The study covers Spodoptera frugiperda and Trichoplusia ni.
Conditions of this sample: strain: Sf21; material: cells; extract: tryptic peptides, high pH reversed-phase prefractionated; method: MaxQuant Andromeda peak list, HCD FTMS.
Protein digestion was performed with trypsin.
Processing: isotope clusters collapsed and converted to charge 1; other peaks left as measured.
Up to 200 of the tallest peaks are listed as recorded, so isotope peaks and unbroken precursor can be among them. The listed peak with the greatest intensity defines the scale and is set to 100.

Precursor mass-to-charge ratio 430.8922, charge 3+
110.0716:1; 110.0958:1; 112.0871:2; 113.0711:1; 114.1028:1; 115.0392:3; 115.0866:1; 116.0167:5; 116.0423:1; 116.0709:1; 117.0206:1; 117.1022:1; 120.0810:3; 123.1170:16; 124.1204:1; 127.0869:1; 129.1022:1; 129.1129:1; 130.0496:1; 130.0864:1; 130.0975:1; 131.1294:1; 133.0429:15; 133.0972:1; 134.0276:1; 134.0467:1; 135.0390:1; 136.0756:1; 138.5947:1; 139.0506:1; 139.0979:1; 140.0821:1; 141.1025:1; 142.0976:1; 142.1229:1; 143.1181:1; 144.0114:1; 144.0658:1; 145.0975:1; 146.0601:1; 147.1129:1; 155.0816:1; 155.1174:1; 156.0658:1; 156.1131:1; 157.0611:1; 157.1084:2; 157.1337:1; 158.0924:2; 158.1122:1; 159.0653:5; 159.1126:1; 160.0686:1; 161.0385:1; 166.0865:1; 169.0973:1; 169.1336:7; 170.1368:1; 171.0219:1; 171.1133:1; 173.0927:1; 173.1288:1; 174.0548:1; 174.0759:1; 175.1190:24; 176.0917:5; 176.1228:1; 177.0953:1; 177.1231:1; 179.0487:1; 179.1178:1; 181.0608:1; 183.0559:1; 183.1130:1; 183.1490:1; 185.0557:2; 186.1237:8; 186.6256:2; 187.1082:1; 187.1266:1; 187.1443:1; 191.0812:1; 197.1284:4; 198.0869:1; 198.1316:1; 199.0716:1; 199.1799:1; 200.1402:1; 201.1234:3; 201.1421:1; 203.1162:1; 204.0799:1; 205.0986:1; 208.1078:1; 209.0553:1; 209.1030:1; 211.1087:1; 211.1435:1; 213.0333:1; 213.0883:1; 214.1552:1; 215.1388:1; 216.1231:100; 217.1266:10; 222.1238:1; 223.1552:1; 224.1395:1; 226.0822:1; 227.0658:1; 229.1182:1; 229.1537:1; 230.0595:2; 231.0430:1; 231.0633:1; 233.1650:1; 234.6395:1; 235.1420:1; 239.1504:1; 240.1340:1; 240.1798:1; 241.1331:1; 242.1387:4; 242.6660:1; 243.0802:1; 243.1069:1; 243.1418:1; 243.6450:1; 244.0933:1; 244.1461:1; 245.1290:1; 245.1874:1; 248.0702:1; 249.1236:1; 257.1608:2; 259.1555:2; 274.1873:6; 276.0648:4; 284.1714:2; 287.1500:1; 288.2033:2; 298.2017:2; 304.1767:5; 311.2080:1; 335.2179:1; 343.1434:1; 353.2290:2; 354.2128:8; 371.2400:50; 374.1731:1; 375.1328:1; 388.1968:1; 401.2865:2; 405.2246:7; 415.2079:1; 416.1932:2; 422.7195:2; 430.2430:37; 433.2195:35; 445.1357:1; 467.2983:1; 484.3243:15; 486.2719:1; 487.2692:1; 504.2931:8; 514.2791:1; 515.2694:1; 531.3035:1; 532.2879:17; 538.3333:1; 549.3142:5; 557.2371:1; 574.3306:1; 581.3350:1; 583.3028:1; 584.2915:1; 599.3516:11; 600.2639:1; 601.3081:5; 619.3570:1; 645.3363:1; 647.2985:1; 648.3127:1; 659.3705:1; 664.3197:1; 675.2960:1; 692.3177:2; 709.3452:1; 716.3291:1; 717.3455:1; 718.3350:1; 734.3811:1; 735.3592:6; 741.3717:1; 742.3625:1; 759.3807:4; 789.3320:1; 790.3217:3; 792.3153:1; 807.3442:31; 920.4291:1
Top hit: RFEVC[Carbamidomethyl]DLPVR
Probability correct: 99%
Modified residues: carbamidomethylation on C5; Monoisotopic mass: 1289.6550 Da; Bonds covered: 8 of 9; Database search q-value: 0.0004; Neutral mass: 1289.655 Da; Order taken from the database: R1-F2
Assigned peaks: y_1 175.1190, y_2 274.1873, y_3 371.2400, y_3 2+ 186.1237, y_4 484.3243, y_4 2+ 242.6660, y_5 599.3516, y_6 759.3807, b_2 304.1767, b_3 433.2195, b_4 532.2879, b_5 692.3177, b_6 807.3442, b_7 920.4291, y_1-H2O 157.1084, y_1-NH3 158.0924, y_2-NH3 257.1608, y_3-H2O 353.2290, y_3-NH3 354.2128, y_4-NH3 467.2983, y_5-H2O 581.3350, y_6-H2O 741.3717, y_6-NH3 742.3625, b_2-NH3 287.1500, b_3-H2O 415.2079, b_3-NH3 416.1932, b_3-H2O 2+ 208.1078, b_4-H2O 514.2791, b_5-NH3 675.2960, b_6-H2O 789.3320, b_6-NH3 790.3217, a_1 129.1129, a_3 405.2246, a_4 504.2931, a_5 664.3197, PV-CO internal 169.1336, LP-CO internal 183.1490, PV internal 197.1284, EV-CO internal 201.1234, EV-H2O internal 211.1087, LP internal 211.1435, EV internal 229.1182, C[Carbamidomethyl]D-CO internal 248.0702, C[Carbamidomethyl]D internal 276.0648, VC[Carbamidomethyl]D internal 375.1328, imm R-NH3 112.0871, imm F 120.0810, imm C(cam) 133.0429, imm C(cam) iso1 134.0467, y_1-H2O iso1 158.1122, PV-CO internal iso1 170.1368, y_1 iso1 176.1228, y_3 2+ iso1 186.6256, y_3 2+ iso2 187.1266, PV internal iso1 198.1316